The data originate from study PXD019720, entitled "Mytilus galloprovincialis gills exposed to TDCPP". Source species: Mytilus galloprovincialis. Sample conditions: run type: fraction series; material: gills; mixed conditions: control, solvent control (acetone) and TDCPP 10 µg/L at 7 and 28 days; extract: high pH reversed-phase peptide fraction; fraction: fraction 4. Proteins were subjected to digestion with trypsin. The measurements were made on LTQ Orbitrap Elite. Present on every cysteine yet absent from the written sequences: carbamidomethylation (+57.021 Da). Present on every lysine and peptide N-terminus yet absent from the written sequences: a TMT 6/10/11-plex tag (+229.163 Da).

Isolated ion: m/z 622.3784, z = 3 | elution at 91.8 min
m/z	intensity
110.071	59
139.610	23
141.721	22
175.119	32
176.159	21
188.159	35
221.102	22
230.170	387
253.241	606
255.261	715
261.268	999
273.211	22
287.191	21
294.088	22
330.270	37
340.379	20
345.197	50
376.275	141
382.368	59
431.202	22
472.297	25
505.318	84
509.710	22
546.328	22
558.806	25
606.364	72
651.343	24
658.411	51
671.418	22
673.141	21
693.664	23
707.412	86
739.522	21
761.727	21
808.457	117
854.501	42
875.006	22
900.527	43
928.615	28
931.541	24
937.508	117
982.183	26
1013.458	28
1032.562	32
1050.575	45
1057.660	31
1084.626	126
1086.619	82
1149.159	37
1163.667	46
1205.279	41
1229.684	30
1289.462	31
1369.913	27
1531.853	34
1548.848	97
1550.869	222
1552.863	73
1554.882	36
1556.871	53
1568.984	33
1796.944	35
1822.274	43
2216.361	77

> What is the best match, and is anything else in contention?
DKLIETTTEK, 0.99

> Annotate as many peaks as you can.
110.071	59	?
139.610	23	?
141.721	22	?
175.119	32	?
176.159	21	?
188.159	35	?
221.102	22	?
230.170	387	cleaved tag
253.241	606	?
255.261	715	?
261.268	999	?
273.211	22	?
287.191	21	?
294.088	22	?
330.270	37	?
340.379	20	?
345.197	50	b1
376.275	141	y1
382.368	59	?
431.202	22	?
472.297	25	?
505.318	84	y2
509.710	22	?
546.328	22	?
558.806	25	?
606.364	72	y3
651.343	24	?
658.411	51	?
671.418	22	?
673.141	21	?
693.664	23	?
707.412	86	y4
739.522	21	?
761.727	21	?
808.457	117	y5
854.501	42	?
875.006	22	?
900.527	43	?
928.615	28	b4
931.541	24	?
937.508	117	y6
982.183	26	?
1013.458	28	?
1032.562	32	y7-H2O
1050.575	45	y7
1057.660	31	b5
1084.626	126	?
1086.619	82	?
1149.159	37	?
1163.667	46	y8
1205.279	41	?
1229.684	30	?
1289.462	31	?
1369.913	27	?
1531.853	34	?
1548.848	97	?
1550.869	222	?
1552.863	73	?
1554.882	36	?
1556.871	53	?
1568.984	33	?
1796.944	35	?
1822.274	43	?
2216.361	77	?

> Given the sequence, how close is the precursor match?
Error in ppm: +0.4 (calculated m/z 622.3781).